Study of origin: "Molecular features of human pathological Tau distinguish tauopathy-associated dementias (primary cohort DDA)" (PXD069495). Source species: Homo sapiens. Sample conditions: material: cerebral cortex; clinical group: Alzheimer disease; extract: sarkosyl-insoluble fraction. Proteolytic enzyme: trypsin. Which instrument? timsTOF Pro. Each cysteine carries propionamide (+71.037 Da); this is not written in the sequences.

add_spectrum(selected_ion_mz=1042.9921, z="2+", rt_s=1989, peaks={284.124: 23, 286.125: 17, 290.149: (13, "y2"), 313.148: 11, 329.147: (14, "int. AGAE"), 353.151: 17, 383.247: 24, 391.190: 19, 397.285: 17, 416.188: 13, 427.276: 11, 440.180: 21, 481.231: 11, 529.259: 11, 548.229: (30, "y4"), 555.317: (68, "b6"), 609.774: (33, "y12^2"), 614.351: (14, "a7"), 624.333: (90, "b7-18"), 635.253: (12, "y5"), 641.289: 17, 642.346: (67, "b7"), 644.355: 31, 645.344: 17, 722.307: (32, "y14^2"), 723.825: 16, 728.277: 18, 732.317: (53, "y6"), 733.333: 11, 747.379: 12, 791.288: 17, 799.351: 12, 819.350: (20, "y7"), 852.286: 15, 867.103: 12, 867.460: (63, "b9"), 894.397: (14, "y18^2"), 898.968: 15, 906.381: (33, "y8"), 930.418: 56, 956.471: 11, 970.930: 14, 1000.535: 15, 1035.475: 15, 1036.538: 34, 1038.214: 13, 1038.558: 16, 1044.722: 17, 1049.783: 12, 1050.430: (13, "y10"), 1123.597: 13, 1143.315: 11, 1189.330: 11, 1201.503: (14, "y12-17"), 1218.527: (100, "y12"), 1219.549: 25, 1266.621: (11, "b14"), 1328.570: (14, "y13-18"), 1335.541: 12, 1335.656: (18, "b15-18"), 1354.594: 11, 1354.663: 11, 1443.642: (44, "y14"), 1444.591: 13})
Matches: {"LIAGAESPQPASGSSPSEEDR": "99%"}
Modifications: none; Molecular formula: C85H137N25O36; Calculated mass: 2083.9658 Da; Precursor error: +1.8 ppm; Explained intensity: 53%; Backbone bonds with an ion: 11 of 20; Organism: Homo sapiens; Residues the ladder does not order: L1-A3, G4-E6, P8-Q9, P10-A11, S12-G13, D20-R21